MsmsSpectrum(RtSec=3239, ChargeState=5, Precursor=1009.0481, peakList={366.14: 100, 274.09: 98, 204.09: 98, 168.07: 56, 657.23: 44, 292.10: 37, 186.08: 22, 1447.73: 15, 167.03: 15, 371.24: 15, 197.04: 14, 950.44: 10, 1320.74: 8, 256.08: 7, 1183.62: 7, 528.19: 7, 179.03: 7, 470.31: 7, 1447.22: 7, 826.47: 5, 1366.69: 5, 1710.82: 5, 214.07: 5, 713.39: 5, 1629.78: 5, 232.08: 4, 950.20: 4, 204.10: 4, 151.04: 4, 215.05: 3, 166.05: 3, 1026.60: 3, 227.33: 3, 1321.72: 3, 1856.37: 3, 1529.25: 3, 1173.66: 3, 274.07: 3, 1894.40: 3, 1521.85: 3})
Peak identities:
y3 371.24
y4 470.31
y6 713.39
y7 826.47
y9 1026.60
y10 1173.66
y11 1320.74
HexNAc-2H2O oxonium 168.07
HexNAc-H2O oxonium 186.08
HexNAc oxonium 204.09
NeuAc-H2O oxonium 274.09
NeuAc oxonium 292.10
HexHexNAc oxonium 366.14
Hex2HexNAc oxonium 528.19
HexHexNAcNeuAc oxonium 657.23
Y1^2 1183.62
Y4^2 1447.22
Y4^2 iso1 1447.73
Leading candidate: VSNQTLSLFFTVLQDVPVR, glycosylated (about 2878 Da of glycan, composition uncertain) - probable, 90%
Measured neutral mass: 5040.204 Da

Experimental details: The enzyme used for digestion was trypsin. Ion dissociation was performed by HCD.